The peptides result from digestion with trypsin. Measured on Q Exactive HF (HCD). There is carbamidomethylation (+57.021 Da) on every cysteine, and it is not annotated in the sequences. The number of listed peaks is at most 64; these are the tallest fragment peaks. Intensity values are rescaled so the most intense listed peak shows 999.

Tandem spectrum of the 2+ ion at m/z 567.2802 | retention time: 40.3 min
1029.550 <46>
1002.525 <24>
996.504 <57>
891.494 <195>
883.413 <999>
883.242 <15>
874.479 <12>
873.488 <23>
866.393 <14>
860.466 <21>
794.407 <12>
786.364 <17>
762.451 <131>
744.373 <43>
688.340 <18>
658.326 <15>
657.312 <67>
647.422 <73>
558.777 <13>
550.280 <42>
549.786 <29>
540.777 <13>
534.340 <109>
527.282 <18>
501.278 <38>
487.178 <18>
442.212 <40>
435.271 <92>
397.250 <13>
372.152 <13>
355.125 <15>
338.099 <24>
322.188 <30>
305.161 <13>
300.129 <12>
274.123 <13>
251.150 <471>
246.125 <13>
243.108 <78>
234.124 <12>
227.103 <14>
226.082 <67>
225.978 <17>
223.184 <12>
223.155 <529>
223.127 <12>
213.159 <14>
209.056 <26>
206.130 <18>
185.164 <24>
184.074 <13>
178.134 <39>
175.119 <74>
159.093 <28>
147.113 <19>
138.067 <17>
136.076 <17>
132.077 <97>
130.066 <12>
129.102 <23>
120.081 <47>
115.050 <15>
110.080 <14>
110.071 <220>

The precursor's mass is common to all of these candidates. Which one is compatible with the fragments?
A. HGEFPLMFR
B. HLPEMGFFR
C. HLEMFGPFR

B, namely HLPEMGFFR. The number of matched b and y ions is 3 for A, 8 for B and 6 for C.

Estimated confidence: near certain, 99%
Marked peaks: immonium H = 110.071 | immonium F = 120.081 | y1 = 175.119 | a2 = 223.155 | internal PE = 227.103 | b2 = 251.150 | y2-NH3 = 305.161 | y2 = 322.188 | y7²⁺ = 442.212 | prec-NH3²⁺ = 558.777 | y5 = 657.312 | y6 = 786.364 | y7-NH3 = 866.393 | y7 = 883.413 | y8 = 996.504